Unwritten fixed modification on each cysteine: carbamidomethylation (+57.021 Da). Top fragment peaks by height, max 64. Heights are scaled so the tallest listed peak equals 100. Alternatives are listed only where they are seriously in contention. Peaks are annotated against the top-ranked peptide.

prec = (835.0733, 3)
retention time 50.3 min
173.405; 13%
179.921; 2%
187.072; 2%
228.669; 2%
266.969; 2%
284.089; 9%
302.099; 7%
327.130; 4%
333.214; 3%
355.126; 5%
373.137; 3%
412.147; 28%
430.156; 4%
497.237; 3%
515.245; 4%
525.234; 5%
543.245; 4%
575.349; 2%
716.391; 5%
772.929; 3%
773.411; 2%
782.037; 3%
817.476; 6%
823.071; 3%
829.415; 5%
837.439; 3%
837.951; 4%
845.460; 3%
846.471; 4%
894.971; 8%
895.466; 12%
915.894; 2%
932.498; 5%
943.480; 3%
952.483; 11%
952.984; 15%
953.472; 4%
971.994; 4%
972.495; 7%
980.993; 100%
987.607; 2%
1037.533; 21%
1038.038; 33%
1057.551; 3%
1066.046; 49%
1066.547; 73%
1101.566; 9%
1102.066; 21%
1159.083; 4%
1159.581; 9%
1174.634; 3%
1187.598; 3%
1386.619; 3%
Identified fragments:
y3+ +SVK: 333.214
y5+ +LE: 575.349
y7+ +EL: 817.476
y8+ +D: 932.498
y10+ +EL: 1174.634
y12++ +TR: 716.391
y13++ +I: 772.929
y15++ +DE: 894.971
y16++ +D: 952.483
y17++ +G: 980.993
y18++ +L: 1037.533
y19++ +G: 1066.046
y20++ +A: 1101.566
y21++ +D: 1159.083
y22++ +G: 1187.598
b2+ +EG: 187.072
b3+ +D: 302.099
b4+ +A: 373.137
b5+ +G: 430.156
b6+ +L: 543.245
y16-H2O++: 943.480
y17-H2O++: 971.994
b3-H2O+: 284.089
b4-H2O+: 355.126
b5-H2O+: 412.147
b6-H2O+: 525.234
a6+: 515.245
y15++ iso1: 895.466
y16++ iso1: 952.984
y17-H2O++ iso1: 972.495
y18++ iso1: 1038.038
y19++ iso1: 1066.547
y20++ iso1: 1102.066
y21++ iso1: 1159.581
Peptide candidates:
* EGDAGLGDDEITRELDELLESVK: 99%
Modifications: none
Molecular formula: C104H171N27O44
Cleavages seen: 15 of 22
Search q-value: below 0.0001
Protein's organism: Ferrimicrobium acidiphilum

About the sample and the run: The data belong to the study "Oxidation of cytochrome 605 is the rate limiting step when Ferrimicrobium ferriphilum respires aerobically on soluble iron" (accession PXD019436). Sample origin: Ferrimicrobium acidiphilum DSM 19497. Recorded for this sample: strain: DSM 19497; material: cells. The digesting enzyme was trypsin. These are HCD spectra acquired on Orbitrap Fusion.